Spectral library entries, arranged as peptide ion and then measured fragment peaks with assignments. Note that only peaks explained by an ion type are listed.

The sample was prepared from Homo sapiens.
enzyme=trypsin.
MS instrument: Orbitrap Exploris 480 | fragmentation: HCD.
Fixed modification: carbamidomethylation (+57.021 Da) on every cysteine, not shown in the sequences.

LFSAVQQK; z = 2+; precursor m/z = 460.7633
120.081	100	imm(F)
129.102	26	y(1)-H2O
130.087	11	y(1)-NH3
131.082	3	internal-SA-CO
147.113	17	y(1)
159.077	3	internal-SA
207.113	2	internal-FS-CO
228.134	6	internal-VQ
233.165	66	a(2)
235.108	4	internal-FS
257.124	5	internal-QQ
257.161	4	y(2)-H2O
258.145	14	y(2)-NH3
261.160	13	b(2)
275.172	13	y(2)
330.179	3	b(3)-H2O
385.220	10	y(3)-H2O
386.203	19	y(3)-NH3
403.230	9	y(3)
502.298	10	y(4)
573.336	11	y(5)
642.362	2	y(6)-H2O
643.341	3	y(6)-NH3
660.372	64	y(6)
789.422	5	y(7)-H2O
807.437	18	y(7)
Assignment confidence: almost certain, 99%

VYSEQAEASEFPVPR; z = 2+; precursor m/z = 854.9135
136.076	71	imm(Y)
172.108	5	internal-QA-CO
175.119	18	y(1)
189.087	10	internal-SE-CO
199.072	10	internal-SE-H2O
200.103	9	internal-QA
201.087	8	internal-AE
217.082	24	internal-SE
235.145	73	a(2)
240.098	8	internal-EQ-H2O
251.103	8	internal-YS
255.145	10	y(2)-NH3
258.108	11	internal-EQ
263.139	41	b(2)
272.172	43	y(2)
311.136	5	internal-EQA-H2O
327.130	7	internal-SEQ-H2O
329.145	9	internal-EQA
332.161	14	b(3)-H2O
345.141	19	internal-SEQ
350.172	11	b(3)
371.241	6	y(3)
416.176	12	internal-SEQA
461.202	12	b(4)-H2O
468.293	58	y(4)
479.213	5	b(4)
508.204	6	internal-YSEQ
615.362	49	y(5)
678.309	7	b(6)
744.406	20	y(6)
831.437	61	y(7)
902.473	89	y(8)
1013.504	9	y(9)-H2O
1031.515	93	y(9)
1084.537	7	y(10)-H2O
1102.553	100	y(10)
1212.592	8	y(11)-H2O
1213.589	20	y(11)-NH3
1230.612	50	y(11)
1359.657	20	y(12)
1428.674	6	y(13)-H2O
1429.666	7	y(13)-NH3
1430.670	8	y(13)-NH3 iso1
1446.685	73	y(13)
Assignment confidence: almost certain, 99%

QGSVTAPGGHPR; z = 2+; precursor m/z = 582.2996
158.093	6	a(2)
168.077	7	b(2)-H2O
169.061	5	b(2)-NH3
175.119	4	y(1)
186.088	10	b(2)
255.109	6	b(3)-H2O
256.093	5	b(3)-NH3
270.146	2	internal-TAP
272.173	11	y(2)
273.120	9	b(3)
310.668	21	y(6)²⁺
327.167	12	internal-TAPG
346.185	3	y(7)²⁺
349.163	4	internal-PGGH
354.177	6	b(4)-H2O
355.163	4	b(4)-NH3
455.222	4	b(5)-H2O
456.209	7	b(5)-NH3
523.277	6	y(5)
526.260	6	b(6)-H2O
573.295	35	prec-H2O²⁺
603.300	6	y(6)-NH3
620.328	100	y(6)
691.364	41	y(7)
792.411	59	y(8)
891.478	13	y(9)
978.513	14	y(10)
1035.539	11	y(11)
Assignment confidence: almost certain, 99%

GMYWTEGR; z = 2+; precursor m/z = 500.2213
136.076	100	imm(Y)
158.093	4	y(1)-NH3
159.092	13	imm(W)
161.075	24	a(2)
175.119	15	y(1)
189.070	10	b(2)
215.114	3	y(2)-NH3
231.099	2	internal-TE
232.141	17	y(2)
316.147	3	y(5)-NH3²⁺
322.156	10	internal-YW-CO
350.150	5	internal-YW
352.133	4	b(3)
361.184	8	y(3)
397.188	2	y(6)-H2O²⁺
444.222	2	y(4)-H2O
445.207	2	y(4)-NH3
462.231	54	y(4)
630.300	5	y(5)-H2O
631.290	3	y(5)-NH3
648.310	68	y(5)
793.371	2	y(6)-H2O
811.374	47	y(6)
Assignment confidence: almost certain, 99%

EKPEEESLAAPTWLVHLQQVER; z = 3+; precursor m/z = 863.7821
157.134	5	internal-LA-CO
159.092	37	imm(W)
171.113	8	internal-PT-CO
173.129	5	internal-SL-CO
175.119	28	y(1)
185.128	8	internal-LA
199.108	25	internal-PT
201.123	7	internal-SL
217.082	4	internal-ES
227.103	36	internal-PE
240.134	65	b(2)-H2O
241.082	4	internal-EE-H2O
258.145	7	b(2)
259.093	6	internal-EE
356.145	30	internal-PEE
367.177	4	internal-PTW-H2O
385.187	5	internal-PTW
403.229	6	y(3)
455.248	26	y(7)²⁺
484.240	5	b(4)
485.188	29	internal-PEEE
498.270	8	internal-PTWL
504.784	10	y(8)²⁺
531.289	9	y(4)
572.220	12	internal-PEEES
595.272	4	b(5)-H2O
613.280	5	b(5)
654.365	8	y(10)²⁺
659.346	31	y(5)
685.304	9	internal-PEEESL
734.399	5	internal-PTWLVH
744.907	7	y(12)-NH3²⁺
753.415	55	y(12)²⁺
772.432	49	y(6)
778.070	35	y(20)³⁺
788.933	30	y(13)²⁺
824.453	34	y(14)²⁺
857.781	13	prec-H2O³⁺
880.995	16	y(15)²⁺
909.490	100	y(7)
924.514	21	y(16)²⁺
980.524	4	y(17)-NH3²⁺
989.030	14	y(17)²⁺
989.533	19	y(17)²⁺ iso1
1008.559	54	y(8)
1013.476	7	b(9)
1044.549	5	y(18)-H2O²⁺
1053.555	21	y(18)²⁺
1066.504	9	b(10)-H2O
1084.512	10	b(10)
1118.070	10	y(19)²⁺
1121.641	28	y(9)
1166.601	38	y(20)²⁺
1264.600	6	b(12)-H2O
1282.607	7	b(12)
1307.725	11	y(10)
1408.767	8	y(11)
1488.805	4	y(12)-NH3
1505.823	81	y(12)
1576.858	19	y(13)
1647.895	13	y(14)
Assignment confidence: almost certain, 99%

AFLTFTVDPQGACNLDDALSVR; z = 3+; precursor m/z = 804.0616
120.081	78	imm(F)
129.066	10	internal-GA
133.043	26	imm(C(cam))
175.119	45	y(1)
187.144	7	internal-LT-CO
191.118	59	a(2)
197.128	11	internal-LT-H2O
200.139	10	internal-NL-CO
215.139	16	internal-LT
219.113	70	b(2)
221.129	11	internal-TF-CO
226.119	34	internal-PQ
228.134	15	internal-NL
229.118	11	internal-LD
231.112	6	internal-TF-H2O
249.124	16	internal-TF
261.159	7	internal-FL
274.187	12	y(2)
275.080	10	internal-CN
283.141	15	internal-PQG
316.150	11	internal-TVD
332.197	17	b(3)
341.145	7	internal-DPQ
344.197	18	y(3)-NH3
350.171	7	internal-TFT
361.219	27	y(3)
415.233	21	b(4)-H2O
433.242	18	b(4)
474.303	15	y(4)
545.340	39	y(5)
562.302	8	b(5)-H2O
660.368	43	y(6)
663.350	12	b(6)-H2O
749.849	12	y(14)-NH3²⁺
758.362	61	y(14)²⁺
762.416	9	b(7)-H2O
775.394	100	y(7)
877.443	10	b(8)-H2O
888.482	38	y(8)
1002.522	46	y(9)
1145.522	16	y(10)-NH3
1162.553	52	y(10)
1233.593	17	y(11)
1273.578	9	y(12)-NH3
1290.611	56	y(12)
1418.673	8	y(13)
1498.696	6	y(14)-NH3
1515.713	28	y(14)
1630.745	7	y(15)
Assignment confidence: almost certain, 99%